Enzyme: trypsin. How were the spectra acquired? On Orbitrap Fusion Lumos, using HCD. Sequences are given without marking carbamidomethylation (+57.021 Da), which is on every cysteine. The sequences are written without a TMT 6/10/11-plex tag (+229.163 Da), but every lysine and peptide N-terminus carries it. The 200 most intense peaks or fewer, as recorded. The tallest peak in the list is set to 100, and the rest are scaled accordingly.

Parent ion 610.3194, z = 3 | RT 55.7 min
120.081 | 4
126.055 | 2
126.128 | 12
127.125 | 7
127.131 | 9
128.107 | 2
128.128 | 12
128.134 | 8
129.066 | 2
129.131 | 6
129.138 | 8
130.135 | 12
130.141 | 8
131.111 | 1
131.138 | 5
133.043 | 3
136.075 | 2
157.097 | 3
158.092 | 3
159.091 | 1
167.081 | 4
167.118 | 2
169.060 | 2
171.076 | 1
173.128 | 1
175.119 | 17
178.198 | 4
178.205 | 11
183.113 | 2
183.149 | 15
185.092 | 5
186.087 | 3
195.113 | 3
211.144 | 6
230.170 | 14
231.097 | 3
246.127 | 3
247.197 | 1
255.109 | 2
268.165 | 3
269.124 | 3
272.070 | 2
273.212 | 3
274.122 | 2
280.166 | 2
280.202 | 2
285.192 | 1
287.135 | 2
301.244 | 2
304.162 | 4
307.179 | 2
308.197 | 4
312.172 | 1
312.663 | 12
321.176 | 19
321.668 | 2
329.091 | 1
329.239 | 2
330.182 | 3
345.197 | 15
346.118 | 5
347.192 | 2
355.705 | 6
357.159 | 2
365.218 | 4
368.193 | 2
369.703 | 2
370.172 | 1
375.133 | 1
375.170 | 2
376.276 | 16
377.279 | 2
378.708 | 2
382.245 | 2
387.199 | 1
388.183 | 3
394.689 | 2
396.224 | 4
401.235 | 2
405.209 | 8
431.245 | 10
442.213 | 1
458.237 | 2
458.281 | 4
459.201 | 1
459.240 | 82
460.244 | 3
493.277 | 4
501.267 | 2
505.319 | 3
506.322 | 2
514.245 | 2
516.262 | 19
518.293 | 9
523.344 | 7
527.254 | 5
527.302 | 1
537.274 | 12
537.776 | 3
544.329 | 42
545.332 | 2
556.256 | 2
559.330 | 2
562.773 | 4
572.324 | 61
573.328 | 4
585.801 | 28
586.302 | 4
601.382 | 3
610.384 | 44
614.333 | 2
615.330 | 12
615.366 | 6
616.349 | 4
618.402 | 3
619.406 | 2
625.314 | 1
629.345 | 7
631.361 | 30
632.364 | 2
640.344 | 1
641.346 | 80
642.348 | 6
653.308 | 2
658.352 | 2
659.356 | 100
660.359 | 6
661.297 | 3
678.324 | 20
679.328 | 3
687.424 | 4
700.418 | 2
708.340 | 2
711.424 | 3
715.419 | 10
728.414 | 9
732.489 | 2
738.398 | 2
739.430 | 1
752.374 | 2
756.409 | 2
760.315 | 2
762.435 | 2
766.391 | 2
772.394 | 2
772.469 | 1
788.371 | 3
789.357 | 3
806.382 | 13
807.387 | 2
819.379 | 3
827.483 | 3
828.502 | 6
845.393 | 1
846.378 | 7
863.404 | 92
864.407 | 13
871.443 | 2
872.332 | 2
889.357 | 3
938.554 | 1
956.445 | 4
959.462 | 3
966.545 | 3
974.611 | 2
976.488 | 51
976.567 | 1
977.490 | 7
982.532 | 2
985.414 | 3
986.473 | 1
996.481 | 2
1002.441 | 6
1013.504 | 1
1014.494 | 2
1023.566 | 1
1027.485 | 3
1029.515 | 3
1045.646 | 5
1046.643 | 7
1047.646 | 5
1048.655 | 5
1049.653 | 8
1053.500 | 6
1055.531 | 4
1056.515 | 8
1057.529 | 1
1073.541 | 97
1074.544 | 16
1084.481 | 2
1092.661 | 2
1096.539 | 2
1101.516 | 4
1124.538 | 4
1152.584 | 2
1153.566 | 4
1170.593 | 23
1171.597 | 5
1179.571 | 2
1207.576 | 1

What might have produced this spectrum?
#1 DNLSPPLGQCLTER [firm]

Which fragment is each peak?
* 175.119 = y1
* 304.162 = y2
* 405.209 = y3
* 518.293 = y4
* 678.324 = y5
* 806.382 = y6
* 863.404 = y7
* 976.488 = y8
* 1073.541 = y9
* 537.274 = y9++
* 1170.593 = y10
* 585.801 = y10++
* 345.197 = b1
* 459.240 = b2
* 572.324 = b3
* 659.356 = b4
* 756.409 = b5
* 966.545 = b7
* 1023.566 = b8
* 158.092 = y1-NH3
* 287.135 = y2-NH3
* 387.199 = y3-H2O
* 388.183 = y3-NH3
* 501.267 = y4-NH3
* 661.297 = y5-NH3
* 788.371 = y6-H2O
* 789.357 = y6-NH3
* 394.689 = y6-H2O++
* 845.393 = y7-H2O
* 846.378 = y7-NH3
* 959.462 = y8-NH3
* 1055.531 = y9-H2O
* 1056.515 = y9-NH3
* 1152.584 = y10-H2O
* 1153.566 = y10-NH3
* 442.213 = b2-NH3
* 641.346 = b4-H2O
* 738.398 = b5-H2O
* 431.245 = a2
* 544.329 = a3
* 631.361 = a4
* 728.414 = a5
* 938.554 = a7
* 157.097 = int(SP-CO)
* 167.081 = int(SP-H2O)
* 167.118 = int(PP-CO)
* 183.149 = int(PL-CO)
* 185.092 = int(SP)
* 186.087 = int(GQ)
* 195.113 = int(PP)
* 211.144 = int(PL)
* 231.097 = int(TE)
* 246.127 = int(CL-CO)
* 268.165 = int(PLG)
* 274.122 = int(CL)
* 308.197 = int(PPL)
* 346.118 = int(GQC)
* 357.159 = int(CLT-H2O)
* 365.218 = int(PPLG)
* 375.170 = int(CLT)
* 396.224 = int(PLGQ)
* 459.201 = int(LGQC)
* 493.277 = int(PPLGQ)
* 556.256 = int(PLGQC)
* 653.308 = int(PPLGQC)
* 133.043 = imm(C(cam))
* 230.170 = cleaved tag
* 126.128 = reporter
* 127.125 = reporter
* 127.131 = reporter
* 128.128 = reporter
* 128.134 = reporter
* 129.131 = reporter
* 129.138 = reporter
* 130.135 = reporter
* 130.141 = reporter
* 131.138 = reporter
* 460.244 = b2 M+1
* 537.776 = y9++ M+1
* 545.332 = a3 M+1
* 573.328 = b3 M+1
* 586.302 = y10++ M+1
* 632.364 = a4 M+1
* 642.348 = b4-H2O M+1
* 660.359 = b4 M+1
* 679.328 = y5 M+1
* 807.387 = y6 M+1
* 864.407 = y7 M+1
* 977.490 = y8 M+1
* 1074.544 = y9 M+1
* 1171.597 = y10 M+1

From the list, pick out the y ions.
y1, y2, y3, y4, y5, y6, y7, y8, y9 and y10.

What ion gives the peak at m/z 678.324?
The peak at m/z 678.324 is the ion y5, which here means the last 5 residues (CLTER), charge 1+.

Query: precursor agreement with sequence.
The theoretical m/z is 610.3190, which gives an error of +0.6 ppm.